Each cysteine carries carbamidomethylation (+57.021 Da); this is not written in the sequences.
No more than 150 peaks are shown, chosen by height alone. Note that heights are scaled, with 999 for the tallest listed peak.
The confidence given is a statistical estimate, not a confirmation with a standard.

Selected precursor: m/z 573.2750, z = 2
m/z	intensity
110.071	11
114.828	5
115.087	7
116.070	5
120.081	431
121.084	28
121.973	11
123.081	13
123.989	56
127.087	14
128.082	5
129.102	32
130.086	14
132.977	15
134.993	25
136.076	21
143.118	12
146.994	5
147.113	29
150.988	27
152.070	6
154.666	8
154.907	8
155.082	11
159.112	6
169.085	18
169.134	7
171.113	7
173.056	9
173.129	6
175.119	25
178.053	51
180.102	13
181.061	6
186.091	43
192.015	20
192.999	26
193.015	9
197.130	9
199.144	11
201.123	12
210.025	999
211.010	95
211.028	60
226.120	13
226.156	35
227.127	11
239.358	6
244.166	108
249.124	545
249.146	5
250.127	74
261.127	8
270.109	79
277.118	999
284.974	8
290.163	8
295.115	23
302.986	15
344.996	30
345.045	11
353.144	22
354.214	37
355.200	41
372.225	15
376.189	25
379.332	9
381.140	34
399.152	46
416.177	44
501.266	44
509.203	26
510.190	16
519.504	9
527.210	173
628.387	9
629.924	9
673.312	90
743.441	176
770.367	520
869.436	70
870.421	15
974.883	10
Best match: FEVPGDEQPK, probability 99%
Formula: C51H76N12O18 | Theoretical neutral mass: 1144.5401 Da | Error: -4.0 ppm | Source protein: Phycobilisome rod-core linker polypeptide (Synpcc7942_2030, Q31LK9) | Measured neutral mass: 1144.535 Da
Peak assignments:
* 147.113 = y1
* 244.166 = y2
* 372.225 = y3
* 501.266 = y4
* 673.312 = y6
* 770.367 = y7
* 869.436 = y8
* 277.118 = b2
* 376.189 = b3
* 129.102 = y1-H2O
* 130.086 = y1-NH3
* 226.156 = y2-H2O
* 354.214 = y3-H2O
* 355.200 = y3-NH3
* 249.124 = a2
* 127.087 = PG-CO internal
* 155.082 = PG internal
* 169.134 = VP-CO internal
* 173.056 = GD internal
* 197.130 = VP internal
* 226.120 = QP internal
* 270.109 = PGD internal
* 399.152 = PGDE internal
* 527.210 = PGDEQ internal
* 120.081 = imm(F)
* 121.084 = imm(F) iso1
* 250.127 = a2 iso1

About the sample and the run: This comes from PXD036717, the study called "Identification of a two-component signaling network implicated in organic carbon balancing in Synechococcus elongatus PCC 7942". Origin (species): Synechococcus elongatus PCC 7942 = FACHB-805. The sample: strain: PCC 7942; material: cells; genotype: sucrose export strain (CscB-SPS); extract: streptavidin-enriched biotinylated proteins; comparison: ManS-APEX2 bait versus parent strain without fusion. Proteins were digested with trypsin. For these measurements the instrument was Q Exactive. Note that fragments of known charge are reported as if singly charged.